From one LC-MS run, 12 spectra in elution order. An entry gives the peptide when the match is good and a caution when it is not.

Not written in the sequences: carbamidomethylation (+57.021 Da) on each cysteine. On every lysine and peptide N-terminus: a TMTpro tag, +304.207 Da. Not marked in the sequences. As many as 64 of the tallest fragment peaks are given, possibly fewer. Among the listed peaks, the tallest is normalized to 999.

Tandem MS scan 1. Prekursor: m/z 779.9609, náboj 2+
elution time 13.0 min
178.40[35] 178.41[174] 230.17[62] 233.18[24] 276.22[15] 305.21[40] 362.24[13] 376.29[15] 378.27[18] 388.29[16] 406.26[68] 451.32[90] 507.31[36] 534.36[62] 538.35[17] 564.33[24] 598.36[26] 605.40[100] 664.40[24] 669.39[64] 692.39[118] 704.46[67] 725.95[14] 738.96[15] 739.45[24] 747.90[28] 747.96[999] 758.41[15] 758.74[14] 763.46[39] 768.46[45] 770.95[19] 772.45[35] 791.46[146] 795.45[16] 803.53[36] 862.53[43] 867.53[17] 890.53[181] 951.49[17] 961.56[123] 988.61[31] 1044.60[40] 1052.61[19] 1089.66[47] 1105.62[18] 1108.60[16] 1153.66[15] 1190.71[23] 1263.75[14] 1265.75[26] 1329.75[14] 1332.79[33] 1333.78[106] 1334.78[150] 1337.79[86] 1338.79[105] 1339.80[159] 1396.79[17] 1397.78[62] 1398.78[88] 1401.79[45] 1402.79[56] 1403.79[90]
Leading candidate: TTGQVVAM(ox)K (prob. 0.99)
Formula: C55[13C]14H121N13[15N]4O20S; Calculated monoisotopic mass: 1557.9046 Da; Error: +1.7 ppm; Intensity explained: 61%; Protein match: Cyclin-dependent kinase 1 (CDK1, P06493); Location: 25-33; Organism: Homo sapiens; Order not shown by the fragments: none
Identified fragments:
- y1, 451.32
- y2, 598.36
- y3, 669.39
- y4, 768.46
- y5, 867.53
- y7, 1052.61
- y8, 1153.66
- b1, 406.26
- b2, 507.31
- b3, 564.33
- b4, 692.39
- b5, 791.46
- b6, 890.53
- b7, 961.56
- b8, 1108.60
- y2-CH4SO, 534.36
- y3-CH4SO, 605.40
- y4-CH4SO, 704.46
- y5-CH4SO, 803.53
- y7-CH4SO, 988.61
- y8-CH4SO, 1089.66
- b8-CH4SO, 1044.60
- a1, 378.27
- a4, 664.40
- a5, 763.46
- a6, 862.53
- parent-CH4SO(2+), 747.96
- parent-H2O(2+), 770.95
- intact tag, 305.21

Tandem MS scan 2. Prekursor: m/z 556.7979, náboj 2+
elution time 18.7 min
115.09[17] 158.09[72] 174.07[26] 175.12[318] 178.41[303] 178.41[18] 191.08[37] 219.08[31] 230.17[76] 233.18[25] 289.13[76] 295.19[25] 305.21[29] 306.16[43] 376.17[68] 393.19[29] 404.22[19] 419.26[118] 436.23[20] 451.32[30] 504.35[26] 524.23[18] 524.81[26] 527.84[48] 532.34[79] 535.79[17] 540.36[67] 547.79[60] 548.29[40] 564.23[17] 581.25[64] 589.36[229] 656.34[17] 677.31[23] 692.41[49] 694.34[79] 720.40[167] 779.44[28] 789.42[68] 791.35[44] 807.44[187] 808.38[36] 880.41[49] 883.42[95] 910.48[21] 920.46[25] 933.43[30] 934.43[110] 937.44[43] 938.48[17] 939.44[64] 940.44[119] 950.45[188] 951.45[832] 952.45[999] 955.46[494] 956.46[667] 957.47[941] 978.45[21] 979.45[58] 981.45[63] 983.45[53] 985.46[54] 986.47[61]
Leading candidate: NLGMSMR (prob. 0.99)
Formula: C39[13C]7H82N12[15N]2O13S2; Calculated monoisotopic mass: 1111.5803 Da; Error: +0.9 ppm; Intensity explained: 25%; Protein match: Zinc finger matrin-type protein 2 (ZMAT2, Q96NC0); Location: 107-113; Organism: Homo sapiens; Order not shown by the fragments: none
Identified fragments:
- y1, 175.12
- y2, 306.16
- y3, 393.19
- y4, 524.23
- y5, 581.25
- y6, 694.34
- b1, 419.26
- b2, 532.34
- b3, 589.36
- b4, 720.40
- b5, 807.44
- b6, 938.48
- y1-NH3, 158.09
- y2-NH3, 289.13
- y3-NH3, 376.17
- y5-NH3, 564.23
- y6-NH3, 677.31
- b5-H2O, 789.42
- b6-H2O, 920.46
- a2, 504.35
- a4, 692.41
- a5, 779.44
- a6, 910.48
- parent-H2O(2+), 547.79
- parent-NH3(2+), 548.29
- intact tag, 305.21

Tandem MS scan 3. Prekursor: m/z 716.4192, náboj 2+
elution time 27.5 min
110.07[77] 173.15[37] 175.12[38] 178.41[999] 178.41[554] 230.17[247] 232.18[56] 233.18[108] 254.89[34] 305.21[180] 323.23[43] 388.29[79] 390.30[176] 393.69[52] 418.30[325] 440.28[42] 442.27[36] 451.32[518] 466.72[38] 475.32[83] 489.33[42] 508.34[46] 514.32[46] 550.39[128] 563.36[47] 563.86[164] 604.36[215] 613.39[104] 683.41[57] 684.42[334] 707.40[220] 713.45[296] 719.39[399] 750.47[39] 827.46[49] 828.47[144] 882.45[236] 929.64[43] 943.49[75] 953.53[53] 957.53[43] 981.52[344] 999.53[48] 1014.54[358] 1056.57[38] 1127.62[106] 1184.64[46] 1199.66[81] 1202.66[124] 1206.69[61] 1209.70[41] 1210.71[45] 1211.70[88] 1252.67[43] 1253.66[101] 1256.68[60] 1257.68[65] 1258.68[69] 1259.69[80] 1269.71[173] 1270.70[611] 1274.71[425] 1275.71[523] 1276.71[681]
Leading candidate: IGEDYVK (prob. 0.99)
Formula: C53[13C]14H108N10[15N]4O19; Calculated monoisotopic mass: 1430.8266 Da; Error: -1.9 ppm; Intensity explained: 33%; Protein match: Glycogen phosphorylase, liver form (PYGL, P06737); Location: 508-514; Organism: Homo sapiens; Order not shown by the fragments: none
Identified fragments:
- y1, 451.32
- y2, 550.39
- y3, 713.45
- y4, 828.47
- y5, 957.53
- y6, 1014.54
- b1, 418.30
- b2, 475.32
- b3, 604.36
- b4, 719.39
- b5, 882.45
- b6, 981.52
- a1, 390.30
- a6, 953.53
- intact tag, 305.21

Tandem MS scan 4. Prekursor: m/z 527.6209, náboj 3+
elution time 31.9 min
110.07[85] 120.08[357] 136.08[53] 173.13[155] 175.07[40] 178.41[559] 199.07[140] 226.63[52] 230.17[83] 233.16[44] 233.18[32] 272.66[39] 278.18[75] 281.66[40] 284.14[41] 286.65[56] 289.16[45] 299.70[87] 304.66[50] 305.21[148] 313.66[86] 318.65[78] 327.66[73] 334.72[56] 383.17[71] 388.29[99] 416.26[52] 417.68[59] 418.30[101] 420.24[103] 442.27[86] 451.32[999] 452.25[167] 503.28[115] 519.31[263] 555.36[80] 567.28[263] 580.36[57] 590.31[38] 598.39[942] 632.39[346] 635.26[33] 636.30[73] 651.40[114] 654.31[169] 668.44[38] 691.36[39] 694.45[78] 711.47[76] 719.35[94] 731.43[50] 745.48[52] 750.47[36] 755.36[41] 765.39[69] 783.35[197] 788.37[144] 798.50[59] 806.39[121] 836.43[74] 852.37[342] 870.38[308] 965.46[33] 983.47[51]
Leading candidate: M(ox)DSESLFK (prob. 0.99)
Formula: C57[13C]14H115N11[15N]4O22S; Calculated monoisotopic mass: 1579.8413 Da; Error: -0.3 ppm; Intensity explained: 55%; Protein match: Mannose-1-phosphate guanylyltransferase regulatory subunit alpha (GMPPA, Q96IJ6); Location: 369-376; Organism: Homo sapiens; Order not shown by the fragments: none
Identified fragments:
- y1, 451.32
- y2, 598.39
- y2(2+), 299.70
- y3, 711.47
- y4, 798.50
- b1, 452.25
- b2, 567.28
- b3, 654.31
- b4, 783.35
- b5, 870.38
- b6, 983.47
- y3-NH3, 694.45
- b2-CH4SO, 503.28
- b3-CH4SO, 590.31
- b3-H2O, 636.30
- b4-CH4SO, 719.35
- b5-CH4SO, 806.39
- b5-H2O, 852.37
- b6-H2O, 965.46
- a4, 755.36
- F immonium, 120.08
- intact tag, 305.21

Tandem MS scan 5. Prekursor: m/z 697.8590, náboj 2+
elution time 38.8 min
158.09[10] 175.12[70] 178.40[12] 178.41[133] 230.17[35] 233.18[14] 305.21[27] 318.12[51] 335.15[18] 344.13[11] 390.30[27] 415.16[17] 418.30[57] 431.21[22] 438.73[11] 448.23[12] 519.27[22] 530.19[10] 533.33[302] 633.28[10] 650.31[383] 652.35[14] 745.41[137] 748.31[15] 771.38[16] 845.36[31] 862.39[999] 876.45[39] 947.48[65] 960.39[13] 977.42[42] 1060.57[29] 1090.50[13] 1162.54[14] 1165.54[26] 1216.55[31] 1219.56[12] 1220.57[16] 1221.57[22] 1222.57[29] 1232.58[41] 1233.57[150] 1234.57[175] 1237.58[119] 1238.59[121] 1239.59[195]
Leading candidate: LDPDMALCR (prob. 0.99)
Formula: C52[13C]7H100N14[15N]2O18S2; Calculated monoisotopic mass: 1393.7018 Da; Error: +1.1 ppm; Intensity explained: 67%; Protein match: Procollagen-lysine,2-oxoglutarate 5-dioxygenase 2 (PLOD2, O00469); Location: 487-495; Organism: Homo sapiens; Order not shown by the fragments: P3-D4
Identified fragments:
- y1, 175.12
- y2, 335.15
- y3, 448.23
- y4, 519.27
- y5, 650.31
- y7, 862.39
- y8, 977.42
- b1, 418.30
- b2, 533.33
- b4, 745.41
- b5, 876.45
- b6, 947.48
- b7, 1060.57
- y1-NH3, 158.09
- y2-NH3, 318.12
- y3-NH3, 431.21
- y5-NH3, 633.28
- y6-NH3, 748.31
- y7-NH3, 845.36
- y8-NH3, 960.39
- a1, 390.30
- int(PDM), 344.13
- int(PDMA), 415.16
- intact tag, 305.21

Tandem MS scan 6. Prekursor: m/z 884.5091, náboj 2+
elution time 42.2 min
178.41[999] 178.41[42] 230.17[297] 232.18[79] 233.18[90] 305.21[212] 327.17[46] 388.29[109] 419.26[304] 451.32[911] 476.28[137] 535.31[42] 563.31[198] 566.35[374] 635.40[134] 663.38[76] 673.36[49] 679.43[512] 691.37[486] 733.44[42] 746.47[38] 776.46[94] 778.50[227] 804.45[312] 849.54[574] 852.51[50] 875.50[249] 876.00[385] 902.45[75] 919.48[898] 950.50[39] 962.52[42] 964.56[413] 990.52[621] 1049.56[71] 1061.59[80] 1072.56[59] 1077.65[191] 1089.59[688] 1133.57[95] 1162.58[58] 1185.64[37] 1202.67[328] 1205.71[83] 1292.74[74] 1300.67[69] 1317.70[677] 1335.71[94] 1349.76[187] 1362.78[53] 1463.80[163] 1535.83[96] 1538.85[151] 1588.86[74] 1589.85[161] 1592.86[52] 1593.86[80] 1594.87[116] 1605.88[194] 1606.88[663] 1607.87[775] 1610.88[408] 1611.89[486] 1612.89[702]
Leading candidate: NGSQIDAVLDK (prob. 0.99)
Formula: C64[13C]14H132N16[15N]4O25; Calculated monoisotopic mass: 1767.0024 Da; Error: +0.7 ppm; Intensity explained: 60%; Protein match: Intermembrane lipid transfer protein VPS13C (VPS13C, Q709C8); Location: 2037-2047; Organism: Homo sapiens; Order not shown by the fragments: none
Identified fragments:
- y1, 451.32
- y2, 566.35
- y3, 679.43
- y4, 778.50
- y5, 849.54
- y6, 964.56
- y7, 1077.65
- y8, 1205.71
- y9, 1292.74
- y10, 1349.76
- b1, 419.26
- b2, 476.28
- b3, 563.31
- b4, 691.37
- b5, 804.45
- b6, 919.48
- b7, 990.52
- b8, 1089.59
- b9, 1202.67
- b10, 1317.70
- b4-H2O, 673.36
- b6-NH3, 902.45
- b8-NH3, 1072.56
- b9-NH3, 1185.64
- b10-NH3, 1300.67
- a3, 535.31
- a4, 663.38
- a5, 776.46
- a7, 962.52
- a8, 1061.59
- parent-H2O(2+), 875.50
- parent-NH3(2+), 876.00
- intact tag, 305.21

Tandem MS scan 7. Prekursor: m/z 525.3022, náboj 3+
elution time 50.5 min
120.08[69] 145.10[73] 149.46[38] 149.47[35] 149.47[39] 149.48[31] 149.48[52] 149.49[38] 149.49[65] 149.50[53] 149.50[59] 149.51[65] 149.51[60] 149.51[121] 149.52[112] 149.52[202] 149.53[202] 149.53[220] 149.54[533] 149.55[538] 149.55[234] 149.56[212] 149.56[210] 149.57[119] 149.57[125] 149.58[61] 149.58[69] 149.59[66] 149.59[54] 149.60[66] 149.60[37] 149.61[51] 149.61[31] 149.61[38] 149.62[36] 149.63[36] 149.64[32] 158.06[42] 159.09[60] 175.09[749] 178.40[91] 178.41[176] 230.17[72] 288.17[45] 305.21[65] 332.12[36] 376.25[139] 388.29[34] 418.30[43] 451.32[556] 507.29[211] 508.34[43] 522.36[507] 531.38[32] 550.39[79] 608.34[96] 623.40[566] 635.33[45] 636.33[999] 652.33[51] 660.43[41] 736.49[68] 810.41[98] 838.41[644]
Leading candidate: AM(ox)EWITAK (prob. 0.50) / AMEW(ox)ITAK (prob. 0.50)
The site of the modification is ambiguous.
Protein match: ATP-dependent 6-phosphofructokinase, platelet type (PFKP, Q01813); Location: 693-700; Organism: Homo sapiens
Identified fragments, taking the likeliest candidate:
- y1, 451.32
- y2, 522.36
- y3, 623.40
- y4, 736.49
- b1, 376.25
- b3, 652.33
- b4, 838.41
- a4, 810.41
- W immonium, 159.09
- intact tag, 305.21

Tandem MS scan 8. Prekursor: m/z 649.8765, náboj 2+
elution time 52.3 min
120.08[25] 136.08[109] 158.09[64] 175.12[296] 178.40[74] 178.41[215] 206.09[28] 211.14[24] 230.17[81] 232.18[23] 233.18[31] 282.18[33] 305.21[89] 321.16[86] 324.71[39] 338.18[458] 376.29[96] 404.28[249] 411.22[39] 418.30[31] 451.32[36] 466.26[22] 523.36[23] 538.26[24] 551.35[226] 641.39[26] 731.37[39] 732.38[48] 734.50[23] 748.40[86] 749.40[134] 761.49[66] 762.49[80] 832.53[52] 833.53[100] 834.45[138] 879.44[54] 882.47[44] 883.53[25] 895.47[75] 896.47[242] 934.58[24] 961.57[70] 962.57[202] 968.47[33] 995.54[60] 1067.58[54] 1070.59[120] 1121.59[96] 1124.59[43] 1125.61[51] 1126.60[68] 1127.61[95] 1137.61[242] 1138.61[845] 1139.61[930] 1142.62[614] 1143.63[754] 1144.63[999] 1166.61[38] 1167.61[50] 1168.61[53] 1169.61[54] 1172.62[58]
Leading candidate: VFPLAEYR (prob. 0.99)
Formula: C56[13C]7H96N12[15N]2O15; Calculated monoisotopic mass: 1297.7355 Da; Error: +2.3 ppm; Intensity explained: 24%; Protein match: Transcriptional regulator Kaiso (ZBTB33, Q86T24); Location: 530-537; Organism: Homo sapiens; Order not shown by the fragments: P3-L4
Identified fragments:
- y1, 175.12
- y2, 338.18
- y4, 538.26
- y6, 748.40
- y7, 895.47
- b1, 404.28
- b2, 551.35
- b4, 761.49
- b5, 832.53
- b6, 961.57
- y1-NH3, 158.09
- y2-NH3, 321.16
- y6-NH3, 731.37
- a1, 376.29
- a2, 523.36
- int(PLA), 282.18
- int(PLAE), 411.22
- F immonium, 120.08
- Y immonium, 136.08
- intact tag, 305.21

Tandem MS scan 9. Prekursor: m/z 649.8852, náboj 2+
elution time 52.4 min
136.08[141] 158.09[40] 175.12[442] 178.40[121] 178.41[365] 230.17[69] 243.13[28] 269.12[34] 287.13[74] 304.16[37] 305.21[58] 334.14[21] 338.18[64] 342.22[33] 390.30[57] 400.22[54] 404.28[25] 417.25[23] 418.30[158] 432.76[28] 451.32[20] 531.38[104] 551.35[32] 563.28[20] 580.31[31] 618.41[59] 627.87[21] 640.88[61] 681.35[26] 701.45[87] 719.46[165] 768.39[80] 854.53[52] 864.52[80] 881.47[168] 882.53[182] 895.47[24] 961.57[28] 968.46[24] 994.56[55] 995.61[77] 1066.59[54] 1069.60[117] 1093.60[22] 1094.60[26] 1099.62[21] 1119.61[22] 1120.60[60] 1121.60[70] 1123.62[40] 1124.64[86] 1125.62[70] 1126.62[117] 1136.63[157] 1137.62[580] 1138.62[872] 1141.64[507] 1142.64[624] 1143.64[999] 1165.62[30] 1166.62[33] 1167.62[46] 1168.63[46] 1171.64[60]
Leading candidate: LLSTYLER (prob. 0.99)
Formula: C53[13C]7H100N12[15N]2O17; Calculated monoisotopic mass: 1297.7566 Da; Error: -0.6 ppm; Intensity explained: 29%; Protein match: Nuclear pore complex protein Nup160 (NUP160, Q12769); Location: 1291-1298; Organism: Homo sapiens; Order not shown by the fragments: none
Identified fragments:
- y1, 175.12
- y2, 304.16
- y3, 417.25
- y4, 580.31
- y5, 681.35
- y6, 768.39
- y7, 881.47
- b1, 418.30
- b2, 531.38
- b3, 618.41
- b4, 719.46
- b5, 882.53
- b6, 995.61
- y1-NH3, 158.09
- y2-NH3, 287.13
- y3-NH3, 400.22
- y4-NH3, 563.28
- b4-H2O, 701.45
- b5-H2O, 864.52
- a1, 390.30
- a5, 854.53
- parent-H2O(2+), 640.88
- Y immonium, 136.08
- intact tag, 305.21

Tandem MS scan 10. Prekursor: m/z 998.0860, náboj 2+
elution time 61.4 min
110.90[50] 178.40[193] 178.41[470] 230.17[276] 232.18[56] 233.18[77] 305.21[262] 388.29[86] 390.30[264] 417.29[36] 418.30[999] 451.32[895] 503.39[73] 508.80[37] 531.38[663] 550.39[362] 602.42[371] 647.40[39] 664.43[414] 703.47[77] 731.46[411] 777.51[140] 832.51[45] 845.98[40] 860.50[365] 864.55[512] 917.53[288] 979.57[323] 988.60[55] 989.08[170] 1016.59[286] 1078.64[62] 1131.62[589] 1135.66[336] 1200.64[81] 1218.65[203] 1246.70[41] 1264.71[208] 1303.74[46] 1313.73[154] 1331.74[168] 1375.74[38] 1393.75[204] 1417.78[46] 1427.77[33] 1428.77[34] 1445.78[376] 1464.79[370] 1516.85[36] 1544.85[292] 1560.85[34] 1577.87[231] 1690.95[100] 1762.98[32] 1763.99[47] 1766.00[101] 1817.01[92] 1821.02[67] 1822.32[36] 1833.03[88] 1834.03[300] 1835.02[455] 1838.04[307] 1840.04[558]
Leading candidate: LIAEEGVDSLNVK (prob. 0.99)
Formula: C76[13C]14H153N17[15N]4O28; Calculated monoisotopic mass: 1994.1545 Da; Error: +1.5 ppm; Intensity explained: 75%; Protein match: Mitochondrial proton/calcium exchanger protein (LETM1, O95202); Location: 361-373; Organism: Homo sapiens; Order not shown by the fragments: none
Identified fragments:
- y1, 451.32
- y2, 550.39
- y3, 664.43
- y4, 777.51
- y5, 864.55
- y6, 979.57
- y7, 1078.64
- y8, 1135.66
- y9, 1264.71
- y10, 1393.75
- y11, 1464.79
- y12, 1577.87
- b1, 418.30
- b2, 531.38
- b3, 602.42
- b4, 731.46
- b5, 860.50
- b6, 917.53
- b7, 1016.59
- b8, 1131.62
- b9, 1218.65
- b10, 1331.74
- b11, 1445.78
- b12, 1544.85
- y3-NH3, 647.40
- y9-H2O, 1246.70
- y10-H2O, 1375.74
- y12-NH3, 1560.85
- b9-H2O, 1200.64
- b10-H2O, 1313.73
- b11-H2O, 1427.77
- a1, 390.30
- a2, 503.39
- a4, 703.47
- a5, 832.51
- a7, 988.60
- a10, 1303.74
- a11, 1417.78
- a12, 1516.85
- parent-H2O(2+), 989.08
- intact tag, 305.21
- b11-H2O iso1, 1428.77

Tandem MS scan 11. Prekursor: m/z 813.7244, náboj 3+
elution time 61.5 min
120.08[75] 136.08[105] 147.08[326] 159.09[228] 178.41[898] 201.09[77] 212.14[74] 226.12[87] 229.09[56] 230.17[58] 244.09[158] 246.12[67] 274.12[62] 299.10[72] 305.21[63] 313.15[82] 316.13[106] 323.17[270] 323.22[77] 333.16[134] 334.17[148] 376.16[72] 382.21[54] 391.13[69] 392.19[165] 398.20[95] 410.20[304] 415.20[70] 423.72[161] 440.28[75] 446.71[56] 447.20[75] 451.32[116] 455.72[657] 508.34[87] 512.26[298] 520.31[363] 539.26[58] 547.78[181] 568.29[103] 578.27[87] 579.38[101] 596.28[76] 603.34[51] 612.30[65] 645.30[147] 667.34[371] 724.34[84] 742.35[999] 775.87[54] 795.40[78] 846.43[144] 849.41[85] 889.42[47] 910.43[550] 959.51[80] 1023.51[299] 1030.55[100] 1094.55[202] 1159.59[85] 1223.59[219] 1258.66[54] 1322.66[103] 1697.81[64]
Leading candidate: GSAM(ox)QDLAEVNNFPPQSWQ (prob. 0.99)
Formula: C100[13C]7H160N26[15N]2O35S; Calculated monoisotopic mass: 2438.1497 Da; Error: +0.7 ppm; Intensity explained: 61%; Protein match: AP-1 complex subunit gamma-1 (AP1G1, O43747); Location: 804-822; Organism: Homo sapiens; Order not shown by the fragments: G1-A3, P15-S17
Identified fragments:
- y1, 147.08
- y2, 333.16
- y5, 645.30
- y6, 742.35
- y7, 889.42
- b3, 520.31
- b4, 667.34
- b5, 795.40
- b6, 910.43
- b7, 1023.51
- b8, 1094.55
- b9, 1223.59
- b10, 1322.66
- b13, 1697.81
- y2-NH3, 316.13
- y6-H2O, 724.34
- b4-CH4SO, 603.34
- b6-CH4SO, 846.43
- b7-CH4SO, 959.51
- b8-CH4SO, 1030.55
- b9-CH4SO, 1159.59
- b10-CH4SO, 1258.66
- int(AE), 201.09
- int(PQ), 226.12
- int(NN), 229.09
- int(QD), 244.09
- int(SW-CO), 246.12
- int(SW), 274.12
- int(PQS), 313.15
- int(PPQ), 323.17
- int(NNF), 376.16
- int(M(ox)QD), 391.13
- int(PPQS), 410.20
- int(PPQSW), 596.28
- F immonium, 120.08
- W immonium, 159.09
- intact tag, 305.21

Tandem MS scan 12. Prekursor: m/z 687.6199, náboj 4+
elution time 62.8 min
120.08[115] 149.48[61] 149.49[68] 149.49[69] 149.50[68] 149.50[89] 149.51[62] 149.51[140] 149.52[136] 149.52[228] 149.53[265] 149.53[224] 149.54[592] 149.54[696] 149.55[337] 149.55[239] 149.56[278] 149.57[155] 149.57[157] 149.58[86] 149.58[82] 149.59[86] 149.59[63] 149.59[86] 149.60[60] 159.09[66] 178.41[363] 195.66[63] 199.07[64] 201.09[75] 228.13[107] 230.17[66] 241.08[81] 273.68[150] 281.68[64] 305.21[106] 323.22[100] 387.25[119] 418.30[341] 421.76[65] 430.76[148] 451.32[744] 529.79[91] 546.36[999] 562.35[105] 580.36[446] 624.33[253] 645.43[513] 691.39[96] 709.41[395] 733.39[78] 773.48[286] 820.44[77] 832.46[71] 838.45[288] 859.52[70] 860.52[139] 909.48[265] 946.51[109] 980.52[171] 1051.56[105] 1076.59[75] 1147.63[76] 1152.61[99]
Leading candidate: IQVQSSEASFTLTAAAEEEK (prob. 0.99)
Formula: C107[13C]14H197N25[15N]4O42; Calculated monoisotopic mass: 2746.4522 Da; Error: -0.6 ppm; Intensity explained: 48%; Protein match: A-kinase anchor protein 12 (AKAP12, Q02952); Location: 1410-1429; Organism: Homo sapiens; Order not shown by the fragments: S6-E7, S9-L12
Identified fragments:
- y1, 451.32
- y2, 580.36
- y3, 709.41
- y4, 838.45
- y5, 909.48
- y6, 980.52
- y7, 1051.56
- y8, 1152.61
- b1, 418.30
- b2, 546.36
- b3, 645.43
- b4, 773.48
- b5, 860.52
- b7, 1076.59
- b8, 1147.63
- y2-H2O, 562.35
- y2-H2O(2+), 281.68
- y3-H2O, 691.39
- y4-H2O, 820.44
- int(EA), 201.09
- int(QV), 228.13
- F immonium, 120.08
- intact tag, 305.21

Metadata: Sample from Homo sapiens. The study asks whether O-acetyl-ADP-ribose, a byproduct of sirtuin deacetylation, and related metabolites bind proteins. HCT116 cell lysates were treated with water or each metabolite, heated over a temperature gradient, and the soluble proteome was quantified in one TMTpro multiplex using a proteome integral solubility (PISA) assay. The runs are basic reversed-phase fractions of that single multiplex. The sample: strain: HCT116; material: cell lysate; extract: soluble fraction after 48-58 °C heat gradient; multiplexed treatments: water control, O-acetyl-ADP-ribose, ADP-ribose, nicotinamide, NAD, AMP (1 mM each). For digestion, trypsin was used. Instrument: Orbitrap Fusion Lumos, HCD.